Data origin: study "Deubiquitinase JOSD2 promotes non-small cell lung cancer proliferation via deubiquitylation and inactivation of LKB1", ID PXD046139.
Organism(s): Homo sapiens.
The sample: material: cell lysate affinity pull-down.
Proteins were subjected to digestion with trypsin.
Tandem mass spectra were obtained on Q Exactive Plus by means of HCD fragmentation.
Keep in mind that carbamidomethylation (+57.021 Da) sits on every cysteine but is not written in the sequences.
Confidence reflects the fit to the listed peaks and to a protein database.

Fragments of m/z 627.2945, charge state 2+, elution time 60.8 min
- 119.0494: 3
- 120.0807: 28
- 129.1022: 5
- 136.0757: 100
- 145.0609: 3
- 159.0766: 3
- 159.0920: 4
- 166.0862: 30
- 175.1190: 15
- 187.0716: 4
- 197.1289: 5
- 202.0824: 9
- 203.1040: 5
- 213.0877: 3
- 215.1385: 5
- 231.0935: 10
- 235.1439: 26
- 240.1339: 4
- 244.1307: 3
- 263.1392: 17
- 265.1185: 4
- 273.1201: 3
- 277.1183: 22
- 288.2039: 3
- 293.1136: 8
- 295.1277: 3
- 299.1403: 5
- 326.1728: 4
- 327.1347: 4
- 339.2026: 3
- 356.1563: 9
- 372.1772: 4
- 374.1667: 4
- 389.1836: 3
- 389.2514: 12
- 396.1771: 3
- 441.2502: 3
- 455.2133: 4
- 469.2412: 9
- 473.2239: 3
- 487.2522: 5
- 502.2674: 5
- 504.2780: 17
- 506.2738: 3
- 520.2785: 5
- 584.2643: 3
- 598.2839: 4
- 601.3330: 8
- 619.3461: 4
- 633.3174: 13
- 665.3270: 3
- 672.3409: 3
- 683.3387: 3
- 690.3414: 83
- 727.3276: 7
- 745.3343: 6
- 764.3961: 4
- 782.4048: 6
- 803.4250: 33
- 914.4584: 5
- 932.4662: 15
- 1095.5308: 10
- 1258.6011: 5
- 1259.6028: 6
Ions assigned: 166.0862 y1, 295.1277 y2, 396.1771 y3, 145.0609 b2, 202.0824 b3, 273.1201 b4, 374.1667 b5, 487.2522 b6, 745.3343 b8, 277.1183 y2-H2O, 356.1563 b5-H2O, 469.2412 b6-H2O, 598.2839 b7-H2O, 727.3276 b8-H2O, 372.1772 int IEE, 473.2239 int TIEE, 120.0807 imm(F)
Interpretation: SGGATIEELTEF, highly likely
Modifications: none; Chemical formula: C54H84N12O22; Calculated mass: 1252.5823 Da; Mass error: -6.3 ppm; Intensity explained: 23%; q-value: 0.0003; Organism: Homo sapiens